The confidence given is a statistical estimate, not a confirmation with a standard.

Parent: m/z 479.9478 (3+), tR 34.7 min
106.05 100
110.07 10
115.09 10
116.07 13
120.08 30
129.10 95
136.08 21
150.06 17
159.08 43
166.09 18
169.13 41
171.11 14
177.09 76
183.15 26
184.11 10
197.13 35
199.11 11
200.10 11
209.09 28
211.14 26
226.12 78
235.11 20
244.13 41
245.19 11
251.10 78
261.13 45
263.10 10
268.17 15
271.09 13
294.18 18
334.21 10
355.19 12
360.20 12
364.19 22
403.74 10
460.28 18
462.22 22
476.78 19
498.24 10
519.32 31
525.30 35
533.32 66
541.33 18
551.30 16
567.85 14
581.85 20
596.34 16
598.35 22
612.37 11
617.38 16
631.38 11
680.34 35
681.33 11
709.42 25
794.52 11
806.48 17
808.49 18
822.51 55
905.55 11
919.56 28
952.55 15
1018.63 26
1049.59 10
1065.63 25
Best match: DKPLAKLGEIPVAS
Certainty: 0.98
Other candidates: none
Molecular formula: C65H112N16O20 | Monoisotopic mass: 1436.8239 Da | Intensity explained: 35% | Order not shown by the fragments: D1-K2, P3-A5, K6-E9
Peaks accounted for:
mz,ion
106.05,y1
159.08,y2-H2O
177.09,y2
226.12,b2-H2O
244.13,b2
268.17,internal-PVA
355.19,y4-H2O
403.74,b8-NH3^2+
476.78,b9^2+
525.30,b5
533.32,b10^2+
581.85,b11^2+
631.38,b12^2+
806.48,b8-NH3
952.55,b9
1065.63,b10

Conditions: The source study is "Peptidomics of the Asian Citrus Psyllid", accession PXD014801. The sample analysed here came from Diaphorina citri. Digestion: none; peptides measured without protease treatment. Instrument of acquisition: Orbitrap Fusion Lumos.